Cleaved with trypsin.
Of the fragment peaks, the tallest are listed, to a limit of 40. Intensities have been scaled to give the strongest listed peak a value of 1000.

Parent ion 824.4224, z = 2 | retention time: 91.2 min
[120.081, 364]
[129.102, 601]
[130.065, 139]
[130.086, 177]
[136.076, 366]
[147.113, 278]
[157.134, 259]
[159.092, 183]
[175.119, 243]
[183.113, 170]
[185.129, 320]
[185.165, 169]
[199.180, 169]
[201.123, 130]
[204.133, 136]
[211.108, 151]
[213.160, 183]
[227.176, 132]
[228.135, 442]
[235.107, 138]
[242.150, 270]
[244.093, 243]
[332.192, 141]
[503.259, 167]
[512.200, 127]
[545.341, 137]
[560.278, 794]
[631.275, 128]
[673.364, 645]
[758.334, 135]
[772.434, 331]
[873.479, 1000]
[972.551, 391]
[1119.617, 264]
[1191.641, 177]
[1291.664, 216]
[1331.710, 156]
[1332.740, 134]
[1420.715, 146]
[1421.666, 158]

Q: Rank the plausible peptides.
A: LNEGDFVTVIGGNGAGK, confident

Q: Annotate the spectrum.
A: 120.081 (imm(F)), 129.102 (y1-H2O), 130.086 (y1-NH3), 147.113 (y1), 183.113 (VT-H2O internal), 185.165 (VI-CO internal), 201.123 (VT internal), 204.133 (y2), 211.108 (b2-NH3), 213.160 (VI internal), 228.135 (b2), 244.093 (NE internal), 332.192 (y4), 503.259 (y6), 512.200 (b5-NH3), 560.278 (y7), 673.364 (y8), 758.334 (b7-NH3), 772.434 (y9), 873.479 (y10), 972.551 (y11), 1119.617 (y12), 1291.664 (y14), 1420.715 (y15)

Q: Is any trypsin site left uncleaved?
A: No missed cleavages.

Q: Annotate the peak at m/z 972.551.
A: m/z: 972.551 | Ion: y11 | Description: the last 11 residues (VTVIGGNGAGK), charge 1+

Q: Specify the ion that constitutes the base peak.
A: The peak at m/z 873.479 comes from y10, that is, the last 10 residues (TVIGGNGAGK), charge 1+.

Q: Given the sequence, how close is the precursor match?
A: The calculated m/z equals 824.4205; accordingly, the error equals +2.3 ppm.